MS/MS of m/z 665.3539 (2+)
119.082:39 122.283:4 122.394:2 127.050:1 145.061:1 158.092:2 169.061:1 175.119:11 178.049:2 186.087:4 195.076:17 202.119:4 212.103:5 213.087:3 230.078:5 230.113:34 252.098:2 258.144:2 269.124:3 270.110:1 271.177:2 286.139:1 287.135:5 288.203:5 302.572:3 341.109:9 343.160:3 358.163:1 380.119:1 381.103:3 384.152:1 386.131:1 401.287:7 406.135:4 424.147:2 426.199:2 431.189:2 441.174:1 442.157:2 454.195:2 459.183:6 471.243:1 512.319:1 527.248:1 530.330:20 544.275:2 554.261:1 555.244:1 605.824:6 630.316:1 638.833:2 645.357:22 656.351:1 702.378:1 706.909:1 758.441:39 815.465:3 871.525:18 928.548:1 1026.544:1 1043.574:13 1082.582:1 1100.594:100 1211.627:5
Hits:
#1 TQGD[Carbamidomethyl]ILDEILR 75%
#2 something else 25%
Observed mass: 1328.693 Da
Matched peaks:
* 158.092 = y1-NH3
* 175.119 = y1
* 186.087 = int QG
* 202.119 = a2
* 212.103 = b2-H2O
* 213.087 = b2-NH3
* 230.078 = int GD[Carbamidomethyl]
* 230.113 = b2
* 258.144 = int D[Carbamidomethyl]I-CO
* 269.124 = b3-H2O
* 270.110 = b3-NH3
* 271.177 = y2-NH3
* 286.139 = int D[Carbamidomethyl]I
* 287.135 = b3
* 288.203 = y2
* 343.160 = int GD[Carbamidomethyl]I
* 358.163 = int LDE
* 401.287 = y3
* 431.189 = a4
* 441.174 = b4-H2O
* 442.157 = b4-NH3
* 459.183 = b4
* 471.243 = int ILDE
* 512.319 = y4-H2O
* 530.330 = y4
* 554.261 = b5-H2O
* 555.244 = b5-NH3
* 605.824 = y10-H2O^2+
* 645.357 = y5
* 656.351 = precursor-H2O^2+
* 758.441 = y6
* 871.525 = y7
* 1026.544 = y8-NH3
* 1043.574 = y8
* 1082.582 = y9-H2O
* 1100.594 = y9
* 1211.627 = y10-NH3

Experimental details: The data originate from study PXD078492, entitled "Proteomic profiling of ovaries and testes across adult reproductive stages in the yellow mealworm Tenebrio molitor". The biological material was derived from Tenebrio molitor. Recorded for this sample: material: ovary; time: 1 days post-eclosion. The sample was digested using trypsin. The instrument in this experiment was Q Exactive HF; ions were fragmented by HCD.